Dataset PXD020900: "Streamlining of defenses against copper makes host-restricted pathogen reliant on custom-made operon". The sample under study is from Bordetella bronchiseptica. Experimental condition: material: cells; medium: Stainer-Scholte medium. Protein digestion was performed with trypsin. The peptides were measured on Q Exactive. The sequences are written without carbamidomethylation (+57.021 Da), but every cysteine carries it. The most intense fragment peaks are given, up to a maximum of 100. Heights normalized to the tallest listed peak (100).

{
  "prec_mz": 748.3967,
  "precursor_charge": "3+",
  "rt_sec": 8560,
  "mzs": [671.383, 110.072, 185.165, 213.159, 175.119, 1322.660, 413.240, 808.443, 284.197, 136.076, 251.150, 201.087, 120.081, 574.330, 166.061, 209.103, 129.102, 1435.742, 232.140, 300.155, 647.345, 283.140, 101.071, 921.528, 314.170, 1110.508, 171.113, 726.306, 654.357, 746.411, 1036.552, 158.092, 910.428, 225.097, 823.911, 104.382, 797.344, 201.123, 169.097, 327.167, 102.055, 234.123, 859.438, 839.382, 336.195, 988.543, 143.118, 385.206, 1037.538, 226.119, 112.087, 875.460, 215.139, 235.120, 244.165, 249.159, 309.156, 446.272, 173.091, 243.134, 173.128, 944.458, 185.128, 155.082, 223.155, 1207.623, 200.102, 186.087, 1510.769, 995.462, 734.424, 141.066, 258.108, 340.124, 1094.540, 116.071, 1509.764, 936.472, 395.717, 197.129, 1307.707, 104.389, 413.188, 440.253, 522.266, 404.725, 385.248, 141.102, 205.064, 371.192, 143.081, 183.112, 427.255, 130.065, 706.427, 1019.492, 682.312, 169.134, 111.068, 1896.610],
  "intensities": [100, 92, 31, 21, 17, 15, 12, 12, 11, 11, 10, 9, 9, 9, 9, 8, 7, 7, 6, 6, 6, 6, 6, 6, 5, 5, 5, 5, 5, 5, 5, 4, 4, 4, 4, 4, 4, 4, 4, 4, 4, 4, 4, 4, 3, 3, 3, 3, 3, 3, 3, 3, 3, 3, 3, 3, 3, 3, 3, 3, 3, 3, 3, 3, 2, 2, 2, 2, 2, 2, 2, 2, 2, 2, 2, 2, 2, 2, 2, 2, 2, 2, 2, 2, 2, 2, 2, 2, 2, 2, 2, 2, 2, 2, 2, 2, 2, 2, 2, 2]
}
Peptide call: IVAEIAHSDTGIDIHPGATIGR [firm, 99%]
PTMs: none
Chemical formula: C97H159N29O32
Calculated mass: 2242.1706 Da
Mass error: -1.0 ppm
Share of listed intensity explained: 75%
Protein: serine O-acetyltransferase (L490_1583, A0ABR4RDJ3)
Protein positions: 187-208
Precursor neutral mass: 2242.168 Da
Ion assignments:
mz,ion
175.119,y1
232.140,y2
446.272,y4
574.330,y6
671.383,y7
336.195,y7(2+)
808.443,y8
404.725,y8(2+)
921.528,y9
1036.552,y10
1307.707,y13
654.357,y13(2+)
1509.764,y15
823.911,y16(2+)
859.438,y17(2+)
213.159,b2
284.197,b3
413.240,b4
734.424,b7
936.472,b9
1094.540,b11
1207.623,b12
1322.660,b13
1435.742,b14
158.092,y1-17
395.717,y8-18(2+)
185.165,a2
706.427,a7
143.118,VA-28 internal
155.082,PG internal
171.113,VA internal
173.091,AT internal
185.128,IA internal
197.129,TI-18 internal
201.087,AE internal
209.103,AH internal
215.139,TI internal
223.155,IH-28 internal
225.097,HS internal
226.119,PGA internal
235.120,HP internal
243.134,EI internal
251.150,IH internal
300.155,VAE internal
314.170,AEI internal
327.167,PGAT internal
340.124,HSD internal
385.206,AEIA internal
440.253,PGATI internal
102.055,imm E
110.072,imm H
112.087,imm R-17
1510.769,y15 iso1